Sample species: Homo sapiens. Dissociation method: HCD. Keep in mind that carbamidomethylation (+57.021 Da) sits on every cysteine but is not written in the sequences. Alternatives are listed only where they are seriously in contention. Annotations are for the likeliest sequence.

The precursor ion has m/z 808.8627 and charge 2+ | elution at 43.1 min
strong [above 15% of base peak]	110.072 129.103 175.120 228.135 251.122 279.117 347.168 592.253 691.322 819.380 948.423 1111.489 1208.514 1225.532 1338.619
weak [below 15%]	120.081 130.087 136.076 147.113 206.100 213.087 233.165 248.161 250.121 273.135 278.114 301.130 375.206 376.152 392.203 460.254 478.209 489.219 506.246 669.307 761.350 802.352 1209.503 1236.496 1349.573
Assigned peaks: 175.12 y1+, 347.17 y3+, 478.21 y4+, 592.25 y5+, 691.32 y6+, 819.38 y7+, 948.42 y8+, 1111.49 y9+, 1225.53 y10+, 1338.62 y11+, 279.12 b2+, 392.20 b3+, 506.25 b4+, 669.31 b5+, 802.35 y7-NH3+, 1208.51 y10-NH3+, 489.22 b4-NH3+, 251.12 a2+, 228.14 int IN, 250.12 int NY-CO, 278.11 int NY, 375.21 int FIN, 120.08 immonium F, 136.08 immonium Y
Hits:
  MFINYEQVNMGDR	99%
Mods: none
Formula: C69H105N19O22S2
Precursor mass error: -0.9 ppm
Share of listed intensity explained: 84%
Backbone bonds with an ion: 10 of 12
Species: Homo sapiens
Precursor neutral mass: 1615.711 Da